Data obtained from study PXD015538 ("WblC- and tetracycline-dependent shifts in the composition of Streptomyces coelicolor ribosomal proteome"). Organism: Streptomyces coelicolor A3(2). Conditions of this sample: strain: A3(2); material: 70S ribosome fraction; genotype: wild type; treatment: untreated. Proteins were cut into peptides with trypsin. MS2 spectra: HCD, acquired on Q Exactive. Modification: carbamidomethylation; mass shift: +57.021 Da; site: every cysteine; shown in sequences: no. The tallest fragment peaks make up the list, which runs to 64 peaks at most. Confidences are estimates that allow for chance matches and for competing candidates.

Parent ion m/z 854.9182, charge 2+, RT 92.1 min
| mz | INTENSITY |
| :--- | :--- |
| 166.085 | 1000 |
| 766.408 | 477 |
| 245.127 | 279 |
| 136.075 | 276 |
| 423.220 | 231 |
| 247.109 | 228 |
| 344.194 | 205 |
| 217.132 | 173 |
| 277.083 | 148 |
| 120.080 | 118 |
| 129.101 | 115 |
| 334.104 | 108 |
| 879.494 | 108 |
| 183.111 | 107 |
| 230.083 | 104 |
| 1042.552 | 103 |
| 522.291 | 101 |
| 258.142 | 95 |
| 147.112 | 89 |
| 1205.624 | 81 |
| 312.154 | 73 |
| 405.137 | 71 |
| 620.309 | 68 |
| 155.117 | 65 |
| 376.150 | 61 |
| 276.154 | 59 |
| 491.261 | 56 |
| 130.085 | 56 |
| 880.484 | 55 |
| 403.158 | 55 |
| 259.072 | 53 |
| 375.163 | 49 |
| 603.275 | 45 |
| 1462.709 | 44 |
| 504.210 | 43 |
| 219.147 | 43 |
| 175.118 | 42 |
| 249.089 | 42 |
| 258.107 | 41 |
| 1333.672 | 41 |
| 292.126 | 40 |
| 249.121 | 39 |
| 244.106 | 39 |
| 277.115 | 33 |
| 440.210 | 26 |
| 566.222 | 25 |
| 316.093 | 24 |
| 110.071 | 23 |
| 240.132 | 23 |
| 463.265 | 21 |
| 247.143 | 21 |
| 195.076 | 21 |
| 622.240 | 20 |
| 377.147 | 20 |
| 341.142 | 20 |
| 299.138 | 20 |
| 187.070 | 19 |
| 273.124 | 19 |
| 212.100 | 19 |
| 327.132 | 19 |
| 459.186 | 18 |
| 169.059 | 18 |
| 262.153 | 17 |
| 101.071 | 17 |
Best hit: VM(ox)EGAYYLPFVFEK (fairly high, 90%)
PTMs: oxidation on M2 | Formula: C83H117N15O22S | Matched intensity: 53% | Bond coverage: 10 of 13 | Protein: Oligopeptide-binding lipoprotein (SCO5477, O86572) | Species: Streptomyces coelicolor | Measured neutral mass: 1707.822 Da
Peak identities: 147.112 is y(1) +K | 276.154 is y(2) +E | 423.220 is y(3) +F | 522.291 is y(4) +V | 766.408 is y(6) +PF | 879.494 is y(7) +L | 1042.552 is y(8) +Y | 1205.624 is y(9) +Y | 1333.672 is y(11) +GA | 1462.709 is y(12) +E | 247.109 is b(2) +VM(ox) | 376.150 is b(3) +E | 504.210 is b(5) +GA | 129.101 is y(1)-H2O | 130.085 is y(1)-NH3 | 258.142 is y(2)-H2O | 183.111 is b(2)-CH4SO | 312.154 is b(3)-CH4SO | 440.210 is b(5)-CH4SO | 603.275 is b(6)-CH4SO | 258.107 is internal EGA | 292.126 is internal GAY | 316.093 is internal M(ox)EG-H2O | 334.104 is internal M(ox)EG | 344.194 is internal PFV | 491.261 is internal PFVF | 120.080 is imm. F | 136.075 is imm. Y